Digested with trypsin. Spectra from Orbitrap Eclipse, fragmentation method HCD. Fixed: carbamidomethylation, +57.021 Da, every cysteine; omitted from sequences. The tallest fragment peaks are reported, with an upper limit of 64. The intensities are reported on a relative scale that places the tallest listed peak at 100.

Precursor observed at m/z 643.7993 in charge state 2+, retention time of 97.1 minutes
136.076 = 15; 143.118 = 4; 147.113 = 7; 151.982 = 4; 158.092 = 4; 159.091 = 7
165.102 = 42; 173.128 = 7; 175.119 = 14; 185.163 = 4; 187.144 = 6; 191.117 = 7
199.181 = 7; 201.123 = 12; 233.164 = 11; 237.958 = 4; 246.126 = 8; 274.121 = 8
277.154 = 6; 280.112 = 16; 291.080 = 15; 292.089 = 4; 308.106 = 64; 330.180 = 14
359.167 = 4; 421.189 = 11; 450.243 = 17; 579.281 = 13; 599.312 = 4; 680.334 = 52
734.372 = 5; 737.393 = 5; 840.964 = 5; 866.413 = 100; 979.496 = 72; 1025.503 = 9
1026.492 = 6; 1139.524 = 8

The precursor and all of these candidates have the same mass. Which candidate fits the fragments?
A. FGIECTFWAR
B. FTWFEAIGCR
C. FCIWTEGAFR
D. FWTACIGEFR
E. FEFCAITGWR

C, sequence FCIWTEGAFR. Count of matched b and y ions: 2 for A, 2 for B, 9 for C, 2 for D and 2 for E.

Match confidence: 0.99
Matched peaks:
* 175.119 = y1
* 450.243 = y4
* 579.281 = y5
* 680.334 = y6
* 866.413 = y7
* 979.496 = y8
* 1139.524 = y9
* 308.106 = b2
* 421.189 = b3
* 158.092 = y1-NH3
* 280.112 = a2
* 246.126 = int. CI-CO
* 274.121 = int. CI
* 159.091 = Imm-W